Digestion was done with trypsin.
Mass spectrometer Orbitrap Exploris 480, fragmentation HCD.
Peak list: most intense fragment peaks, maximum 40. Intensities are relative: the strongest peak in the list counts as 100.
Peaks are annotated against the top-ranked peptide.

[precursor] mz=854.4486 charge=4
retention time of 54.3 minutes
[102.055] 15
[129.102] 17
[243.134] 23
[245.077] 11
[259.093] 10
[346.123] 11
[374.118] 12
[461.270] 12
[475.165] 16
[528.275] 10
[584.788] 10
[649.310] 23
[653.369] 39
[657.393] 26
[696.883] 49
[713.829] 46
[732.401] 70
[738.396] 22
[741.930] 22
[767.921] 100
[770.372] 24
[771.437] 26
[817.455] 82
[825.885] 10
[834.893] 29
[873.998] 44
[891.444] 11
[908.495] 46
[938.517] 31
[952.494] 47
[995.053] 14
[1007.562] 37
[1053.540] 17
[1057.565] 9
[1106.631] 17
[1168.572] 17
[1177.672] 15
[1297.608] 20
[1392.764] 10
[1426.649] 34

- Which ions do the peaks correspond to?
  y(4) at 461.270, y(6) +PV at 657.393, y(7) +N at 771.437, y(8) +H at 908.495, y(9) +V at 1007.562, y(10) +V at 1106.631, y(11) +A at 1177.672, y(13)^2+ +GA at 653.369, y(14) +S at 1392.764, y(14)^2+ at 696.883, y(15)^2+ +A at 732.401, y(16)^2+ +A at 767.921, y(17)^2+ +V at 817.455, y(18)^2+ +L at 873.998, y(19)^2+ +E at 938.517, y(20)^2+ +L at 995.053, b(7) at 738.396, b(9) +DV at 952.494, b(10) +T at 1053.540, b(11) +D at 1168.572, b(11)^2+ at 584.788, b(12) +E at 1297.608, b(12)^2+ at 649.310, b(13) +E at 1426.649, b(13)^2+ at 713.829, b(14)^2+ +L at 770.372, b(15)^2+ +E at 834.893, b(16)^2+ +L at 891.444, y(1)-H2O at 129.102, b(15)-H2O^2+ at 825.885, int(EL) at 243.134, int(DE) at 245.077, int(EE) at 259.093, int(TDE) at 346.123, int(DEE) at 374.118, int(TDEE) at 475.165, immonium E at 102.055

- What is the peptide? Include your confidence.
  #1 AVLAHM[Oxidation]VDVTDEELELVAASGAAVVHNPVSNLK | strong, 85%
#2 SVLAHMVDVTDEELELVAASGAAVVHNPVSNLK | very weak, 5%

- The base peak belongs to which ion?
  The ion y(16)^2+ gives the peak at m/z 767.921; it corresponds to the last 16 residues (AASGAAVVHNPVSNLK), charge 2+.

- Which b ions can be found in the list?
  b7, b9, b10, b11, b12, b13, b14, b15 and b16.

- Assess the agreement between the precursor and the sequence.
  m/z calculated: 854.4448. Resulting error: +4.5 ppm.